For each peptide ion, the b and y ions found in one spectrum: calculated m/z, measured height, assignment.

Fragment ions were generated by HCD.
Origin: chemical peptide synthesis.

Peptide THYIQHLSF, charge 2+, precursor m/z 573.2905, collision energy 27
166.086 100 y1
239.114 48 b2
253.118 55 y2
390.693 47 b6++
402.177 21 b3
447.235 35 b7++
490.751 43 b8++
503.261 10 y4
522.767 18 y8++
643.320 19 b5
780.379 19 b6
907.467 32 y7

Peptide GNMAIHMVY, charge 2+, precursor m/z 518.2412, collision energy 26
172.072 13 b2
182.081 100 y1
281.150 2 y2
303.112 5 b3
374.149 4 b4
432.709 3 y7++
549.249 5 y4
624.292 3 b6
662.333 7 y5
733.370 13 y6
755.333 6 b7
864.411 9 y7

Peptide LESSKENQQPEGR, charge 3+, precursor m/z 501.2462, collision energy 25
229.622 5 y4++
232.140 2 y2
243.134 30 b2
458.236 36 y4
458.722 4 b8++
522.751 7 b9++
543.270 4 y9++
586.294 3 y5
586.786 10 y10++
630.302 100 y11++
694.824 27 y12++

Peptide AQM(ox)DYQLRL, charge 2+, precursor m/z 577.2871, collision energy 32
132.102 2 y1
200.103 63 b2
288.203 30 y2
346.708 1 y5++
347.138 7 b3
401.287 29 y3
462.165 5 b4
477.739 7 y7++
511.740 2 b8++
529.346 43 y4
541.769 5 y8++
625.229 2 b5
692.409 58 y5
753.287 1 b6
807.436 83 y6
954.471 100 y7
1082.530 1 y8

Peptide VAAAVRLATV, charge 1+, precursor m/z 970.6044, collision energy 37
171.113 38 b2
219.134 5 y2
242.150 81 b3
313.187 87 b4
412.255 20 b5
559.356 9 y5
568.357 43 b6
658.425 3 y6
681.441 6 b7
729.462 3 y7
752.478 8 b8
800.499 3 y8
853.525 9 b9
871.536 100 y9

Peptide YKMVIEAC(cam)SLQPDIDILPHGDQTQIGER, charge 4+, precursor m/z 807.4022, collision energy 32
175.119 9 y1
181.095 1 y3++
292.166 12 b2
304.162 1 y2
361.183 9 y3
418.223 4 b7++
474.267 6 y4
522.274 11 b4
541.754 2 b9++
570.773 19 y10++
598.296 1 b10++
602.326 4 y5
619.300 61 y11++
635.322 29 y17+++
662.325 2 b11++
675.842 17 y12++
703.373 4 y6
732.384 12 y13++
764.401 12 b6
789.897 21 y14++
799.392 1 b21+++
831.432 15 y7
835.438 11 b7
846.439 22 y15++
903.953 13 y16++
946.459 6 y8
952.479 81 y17++
995.469 8 b8
1003.480 24 y9
1016.508 3 y18++
1073.050 2 y19++
1082.501 17 b9
1140.539 9 y10
1195.585 10 b10
1196.582 7 y21++
1237.592 100 y11
1323.644 7 b11
1350.676 15 y12
1463.760 2 y13
1578.787 2 y14

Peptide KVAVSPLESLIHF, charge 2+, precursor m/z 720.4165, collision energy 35
166.086 3 y1
228.171 12 b2
299.208 12 b3
303.145 100 y2
398.276 12 b4
416.229 16 y3
456.263 1 b9++
478.266 4 y8++
485.308 9 b5
521.782 2 y9++
529.313 5 y4
616.345 9 y5
637.877 2 b12++
695.445 2 b7
745.388 6 y6
824.488 5 b8
858.472 3 y7
911.520 7 b9
955.525 21 y8
1024.604 11 b10
1042.557 20 y9
1137.688 11 b11
1141.625 6 y10
1212.662 17 y11
1311.731 4 y12

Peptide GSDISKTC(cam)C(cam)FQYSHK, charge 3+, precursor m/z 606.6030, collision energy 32
145.061 37 b2
147.113 35 y1
260.088 42 b3
284.172 30 y2
345.177 17 b7++
371.204 33 y3
373.172 5 b4
405.201 3 y6++
460.204 5 b5
534.267 44 y4
565.231 5 y8++
578.742 6 b10++
615.755 12 y9++
662.326 24 y5
679.803 22 y10++
689.346 6 b7
723.319 100 y11++
779.861 29 y12++
809.394 26 y6
837.374 29 y13++
849.377 4 b8
969.425 19 y7
1009.408 4 b9
1129.455 17 y8
1230.503 30 y9
1445.630 3 y11

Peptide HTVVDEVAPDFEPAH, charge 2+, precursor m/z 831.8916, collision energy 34
156.077 100 y1
227.114 20 y2
239.114 61 b2
324.167 96 y3
338.182 14 b3
390.698 1 b7++
437.251 10 b4
453.209 6 y4
552.278 12 b5
600.278 9 y5
663.304 10 y12++
681.320 16 b6
715.305 2 y6
780.389 14 b7
812.357 26 y7
851.426 17 b8
883.394 10 y8
982.463 3 y9
1063.505 3 b10
1111.505 3 y10
1210.574 2 b11
1226.532 5 y11
1325.601 4 y12
1339.616 4 b12
1424.669 4 y13
1507.706 2 b14
1525.717 1 y14

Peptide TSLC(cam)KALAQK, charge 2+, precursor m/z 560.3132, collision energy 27
147.113 42 y1
189.087 30 b2
275.171 15 y2
302.171 5 b3
346.208 31 y3
409.731 23 y7++
423.231 5 b8++
459.293 18 y4
462.202 14 b4
466.273 100 y8++
487.260 5 b9++
509.789 53 y9++
530.330 31 y5
590.297 7 b5
658.425 38 y6
661.334 18 b6
774.418 23 b7
818.455 70 y7
845.455 28 b8
931.539 36 y8
973.514 26 b9
1018.571 2 y9

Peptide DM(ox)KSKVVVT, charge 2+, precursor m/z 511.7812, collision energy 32
120.066 65 y1
219.134 87 y2
263.070 41 b2
318.202 3 y3
353.184 26 b6++
380.750 38 y7++
391.165 11 b3
402.718 85 b7++
452.252 55 b8++
454.268 35 y8++
478.197 10 b4
545.366 6 y5
606.292 26 b5
632.398 26 y6
705.360 66 b6
760.493 41 y7
804.428 100 b7
903.497 18 b8

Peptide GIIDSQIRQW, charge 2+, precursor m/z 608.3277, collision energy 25
171.113 25 b2
205.097 17 y1
284.197 13 b3
333.156 8 y2
399.224 9 b4
409.219 2 y6++
486.256 5 b5
489.257 40 y3
506.283 4 b9++
523.275 37 y8++
602.341 33 y4
614.314 6 b6
727.398 9 b7
730.399 18 y5
817.432 49 y6
883.500 18 b8
932.458 100 y7
1011.558 17 b9
1045.542 46 y8

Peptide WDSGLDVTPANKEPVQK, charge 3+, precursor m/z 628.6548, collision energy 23
147.113 6 y1
275.171 1 y2
302.114 19 b2
389.146 4 b3
421.740 1 y7++
471.293 5 y4
505.785 16 y9++
556.309 9 y10++
559.251 1 b5
600.335 3 y5
605.843 13 y11++
663.357 20 y12++
674.278 2 b6
719.899 10 y13++
748.409 20 y14++
791.925 100 y15++
805.396 3 b15++
849.439 48 y16++
913.510 1 y8
1010.563 12 y9
1111.611 3 y10

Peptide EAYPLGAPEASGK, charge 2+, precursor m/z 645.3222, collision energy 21
147.113 1 y1
201.087 15 b2
204.134 1 y2
291.166 2 y3
362.203 1 y4
364.150 25 b3
415.224 1 y9++
461.203 1 b4
463.751 100 y10++
491.246 1 y5
545.282 42 y11++
574.287 3 b5
580.801 1 y12++
588.299 19 y6
631.309 2 b6
659.336 5 y7
702.346 4 b7
716.357 24 y8
829.441 6 y9
926.494 77 y10
999.478 1 b10
1086.510 1 b11
1089.557 3 y11